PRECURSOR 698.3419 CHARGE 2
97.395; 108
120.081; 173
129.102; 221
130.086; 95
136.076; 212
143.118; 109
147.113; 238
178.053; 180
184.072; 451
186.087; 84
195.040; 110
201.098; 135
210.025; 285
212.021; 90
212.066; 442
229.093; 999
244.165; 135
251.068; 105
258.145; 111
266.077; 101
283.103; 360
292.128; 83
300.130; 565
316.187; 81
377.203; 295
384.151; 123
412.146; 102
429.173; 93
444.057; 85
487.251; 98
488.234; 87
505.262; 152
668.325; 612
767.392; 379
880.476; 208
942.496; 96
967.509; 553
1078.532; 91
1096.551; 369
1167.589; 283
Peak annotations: 147.11 y1 | 377.20 y3 | 505.26 y4 | 668.33 y5 | 767.39 y6 | 880.48 y7 | 967.51 y8 | 1096.55 y9 | 1167.59 y10 | 229.09 b2 | 300.13 b3 | 429.17 b4 | 129.10 y1-H2O | 130.09 y1-NH3 | 258.15 y2-H2O | 487.25 y4-H2O | 488.23 y4-NH3 | 1078.53 y9-H2O | 212.07 b2-NH3 | 283.10 b3-NH3 | 412.15 b4-NH3 | 201.10 a2 | 186.09 internal NA | 292.13 internal YQ | 136.08 imm Y
Interpretation: NNAESLVYQTEK
Confidence: 99%
Mods: none
Precursor error: +1.1 ppm
Matched intensity: 75%
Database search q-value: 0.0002
Stretches of unproven order: T10-E11

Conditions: Digestion was done with trypsin. For these measurements the instrument was Q Exactive and fragmentation was done by HCD.